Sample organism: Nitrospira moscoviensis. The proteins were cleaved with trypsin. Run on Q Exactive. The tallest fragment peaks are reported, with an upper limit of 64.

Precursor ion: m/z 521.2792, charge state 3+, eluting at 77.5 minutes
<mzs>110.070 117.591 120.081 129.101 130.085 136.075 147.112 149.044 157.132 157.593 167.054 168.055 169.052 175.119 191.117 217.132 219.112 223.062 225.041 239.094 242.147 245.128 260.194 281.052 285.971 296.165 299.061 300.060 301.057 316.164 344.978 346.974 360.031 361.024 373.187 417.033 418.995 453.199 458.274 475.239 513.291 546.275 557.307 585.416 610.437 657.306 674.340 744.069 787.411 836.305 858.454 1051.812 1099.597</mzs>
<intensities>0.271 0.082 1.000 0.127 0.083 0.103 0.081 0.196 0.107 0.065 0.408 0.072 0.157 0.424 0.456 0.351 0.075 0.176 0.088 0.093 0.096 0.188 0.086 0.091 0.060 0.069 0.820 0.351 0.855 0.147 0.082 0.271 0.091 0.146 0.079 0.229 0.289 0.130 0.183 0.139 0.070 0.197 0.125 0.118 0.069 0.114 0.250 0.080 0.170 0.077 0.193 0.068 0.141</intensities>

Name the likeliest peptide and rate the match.
  AFPFAGLALQAYHR, 0.99

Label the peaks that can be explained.
- 110.070: imm H
- 120.081: imm F
- 136.075: imm Y
- 175.119: y(1)
- 191.117: a(2)
- 219.112: b(2)
- 242.147: int. AGL
- 316.164: b(3)
- 373.187: int. PFAG
- 475.239: y(3)
- 546.275: y(4)
- 557.307: int. PFAGLA
- 657.306: y(5)-NH3
- 674.340: y(5)
- 787.411: y(6)
- 858.454: y(7)
- 1099.597: y(10)

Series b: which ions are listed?
b2 and b3.

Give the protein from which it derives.
Bifunctional protein PutA (putA, A0A0K2GCA8), residues 282 to 295.

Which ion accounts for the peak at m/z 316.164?
Ion: b(3). m/z: 316.164. Corresponds to the first 3 residues (AFP), charge 1+.